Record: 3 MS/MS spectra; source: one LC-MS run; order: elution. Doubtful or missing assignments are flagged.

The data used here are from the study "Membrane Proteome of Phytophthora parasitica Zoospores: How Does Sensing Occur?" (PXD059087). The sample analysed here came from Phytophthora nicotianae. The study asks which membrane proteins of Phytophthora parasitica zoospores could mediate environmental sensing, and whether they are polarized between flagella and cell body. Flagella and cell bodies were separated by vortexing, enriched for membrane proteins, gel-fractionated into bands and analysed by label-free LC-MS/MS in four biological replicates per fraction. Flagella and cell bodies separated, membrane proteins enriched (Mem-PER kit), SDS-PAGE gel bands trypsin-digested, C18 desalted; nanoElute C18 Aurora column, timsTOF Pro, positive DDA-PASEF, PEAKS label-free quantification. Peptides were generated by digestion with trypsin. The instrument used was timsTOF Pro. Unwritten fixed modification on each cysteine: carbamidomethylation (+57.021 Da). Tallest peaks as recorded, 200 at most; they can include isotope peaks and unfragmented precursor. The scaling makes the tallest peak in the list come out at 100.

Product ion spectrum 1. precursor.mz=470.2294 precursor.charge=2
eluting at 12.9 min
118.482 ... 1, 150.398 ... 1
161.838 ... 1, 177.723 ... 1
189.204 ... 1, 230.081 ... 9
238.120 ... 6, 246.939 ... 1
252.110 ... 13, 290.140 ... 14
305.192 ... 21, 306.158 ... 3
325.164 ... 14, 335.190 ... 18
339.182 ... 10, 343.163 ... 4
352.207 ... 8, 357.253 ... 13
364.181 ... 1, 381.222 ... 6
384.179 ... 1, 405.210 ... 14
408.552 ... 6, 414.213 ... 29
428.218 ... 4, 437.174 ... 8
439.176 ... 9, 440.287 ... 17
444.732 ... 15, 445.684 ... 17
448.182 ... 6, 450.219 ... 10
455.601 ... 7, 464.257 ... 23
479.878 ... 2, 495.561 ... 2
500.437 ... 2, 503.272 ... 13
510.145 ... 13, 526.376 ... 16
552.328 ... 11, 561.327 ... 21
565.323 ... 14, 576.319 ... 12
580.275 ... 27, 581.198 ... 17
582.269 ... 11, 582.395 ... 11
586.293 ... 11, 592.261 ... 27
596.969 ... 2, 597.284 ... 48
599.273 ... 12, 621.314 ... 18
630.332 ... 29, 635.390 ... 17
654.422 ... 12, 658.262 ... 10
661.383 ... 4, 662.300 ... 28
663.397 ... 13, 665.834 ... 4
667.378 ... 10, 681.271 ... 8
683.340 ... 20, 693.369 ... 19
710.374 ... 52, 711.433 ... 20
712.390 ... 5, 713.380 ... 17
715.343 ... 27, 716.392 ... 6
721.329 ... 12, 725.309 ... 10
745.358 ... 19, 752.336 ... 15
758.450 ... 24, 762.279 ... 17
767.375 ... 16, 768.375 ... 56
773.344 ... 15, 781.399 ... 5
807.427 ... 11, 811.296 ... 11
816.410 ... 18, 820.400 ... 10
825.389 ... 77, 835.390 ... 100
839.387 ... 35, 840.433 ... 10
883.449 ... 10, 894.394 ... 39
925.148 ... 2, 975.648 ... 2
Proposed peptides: unidentified

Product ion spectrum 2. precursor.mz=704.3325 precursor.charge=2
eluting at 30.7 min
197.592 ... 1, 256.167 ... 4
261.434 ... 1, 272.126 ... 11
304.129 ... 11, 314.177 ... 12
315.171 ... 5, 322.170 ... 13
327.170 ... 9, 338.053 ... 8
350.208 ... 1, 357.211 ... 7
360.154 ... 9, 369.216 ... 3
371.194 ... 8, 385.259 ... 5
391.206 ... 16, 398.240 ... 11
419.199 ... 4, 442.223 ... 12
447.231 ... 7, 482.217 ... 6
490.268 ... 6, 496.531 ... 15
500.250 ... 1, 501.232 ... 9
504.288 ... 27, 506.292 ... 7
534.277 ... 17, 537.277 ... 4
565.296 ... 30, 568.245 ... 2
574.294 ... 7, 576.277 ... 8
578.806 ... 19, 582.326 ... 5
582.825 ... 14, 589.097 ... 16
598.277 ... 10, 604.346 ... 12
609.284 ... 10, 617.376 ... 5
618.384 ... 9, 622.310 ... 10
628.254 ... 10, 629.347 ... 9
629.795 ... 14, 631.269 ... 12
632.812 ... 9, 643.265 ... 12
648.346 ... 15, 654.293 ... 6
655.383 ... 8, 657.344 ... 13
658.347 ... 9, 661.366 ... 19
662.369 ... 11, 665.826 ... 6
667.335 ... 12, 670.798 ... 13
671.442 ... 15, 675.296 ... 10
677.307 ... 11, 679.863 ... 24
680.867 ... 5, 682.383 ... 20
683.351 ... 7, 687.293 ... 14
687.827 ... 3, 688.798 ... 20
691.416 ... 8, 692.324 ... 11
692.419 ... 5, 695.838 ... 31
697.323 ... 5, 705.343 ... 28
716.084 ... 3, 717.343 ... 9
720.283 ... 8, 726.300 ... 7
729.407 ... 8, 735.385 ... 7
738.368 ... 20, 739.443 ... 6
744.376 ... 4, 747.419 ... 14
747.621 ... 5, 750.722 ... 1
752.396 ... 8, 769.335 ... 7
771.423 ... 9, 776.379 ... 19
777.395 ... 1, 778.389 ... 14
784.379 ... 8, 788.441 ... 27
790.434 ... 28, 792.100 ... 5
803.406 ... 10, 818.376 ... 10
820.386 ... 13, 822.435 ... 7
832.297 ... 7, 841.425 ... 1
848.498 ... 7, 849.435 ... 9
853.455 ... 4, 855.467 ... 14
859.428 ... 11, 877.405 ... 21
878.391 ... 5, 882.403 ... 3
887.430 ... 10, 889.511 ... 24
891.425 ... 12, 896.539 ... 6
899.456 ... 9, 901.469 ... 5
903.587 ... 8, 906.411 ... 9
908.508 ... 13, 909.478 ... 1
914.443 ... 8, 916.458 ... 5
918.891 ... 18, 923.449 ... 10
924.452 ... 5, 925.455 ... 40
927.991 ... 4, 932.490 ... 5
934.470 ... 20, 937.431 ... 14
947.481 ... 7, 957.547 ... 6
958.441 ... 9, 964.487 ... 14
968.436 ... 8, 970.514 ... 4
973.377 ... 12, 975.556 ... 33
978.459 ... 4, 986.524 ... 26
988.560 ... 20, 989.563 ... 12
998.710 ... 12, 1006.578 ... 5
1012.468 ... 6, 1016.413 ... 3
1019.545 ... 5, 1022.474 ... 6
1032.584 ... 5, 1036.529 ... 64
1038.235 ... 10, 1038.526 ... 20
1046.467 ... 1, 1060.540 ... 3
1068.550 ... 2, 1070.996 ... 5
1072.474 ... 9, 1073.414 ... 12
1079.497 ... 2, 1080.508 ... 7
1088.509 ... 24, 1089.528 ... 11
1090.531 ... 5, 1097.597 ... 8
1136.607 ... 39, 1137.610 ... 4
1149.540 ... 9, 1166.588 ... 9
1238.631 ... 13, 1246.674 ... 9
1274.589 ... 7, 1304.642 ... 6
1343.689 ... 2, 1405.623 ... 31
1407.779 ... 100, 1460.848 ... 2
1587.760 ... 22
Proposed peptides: none found

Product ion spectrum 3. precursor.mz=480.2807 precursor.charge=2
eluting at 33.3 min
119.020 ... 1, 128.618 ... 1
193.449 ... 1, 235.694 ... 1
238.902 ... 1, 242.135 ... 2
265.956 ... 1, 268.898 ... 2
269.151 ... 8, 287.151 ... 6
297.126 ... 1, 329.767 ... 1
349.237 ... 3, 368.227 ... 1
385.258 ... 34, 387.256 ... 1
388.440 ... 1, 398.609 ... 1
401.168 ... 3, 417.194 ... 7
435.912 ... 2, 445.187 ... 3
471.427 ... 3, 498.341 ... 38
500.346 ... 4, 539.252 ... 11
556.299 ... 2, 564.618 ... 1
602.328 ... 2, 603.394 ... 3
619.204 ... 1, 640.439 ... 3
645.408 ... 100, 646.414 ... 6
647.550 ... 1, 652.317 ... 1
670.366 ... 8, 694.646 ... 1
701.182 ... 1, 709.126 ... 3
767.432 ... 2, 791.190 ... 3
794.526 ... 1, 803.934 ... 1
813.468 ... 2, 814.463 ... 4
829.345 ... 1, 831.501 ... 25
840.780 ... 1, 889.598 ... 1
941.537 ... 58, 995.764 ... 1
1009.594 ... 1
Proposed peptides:
#1 QWFILPR, probability 90%
Modified residues: none
Elemental formula: C48H70N12O9
Calculated monoisotopic mass: 958.5389 Da
Matched peaks:
mz,ion
385.258,y(3)
498.341,y(4)
645.408,y(5)
831.501,y(6)
368.227,y(3)-NH3
814.463,y(6)-NH3
445.187,b(3)-NH3
670.366,b(5)-H2O
767.432,b(6)-H2O
287.151,a(2)
646.414,y(5) M+1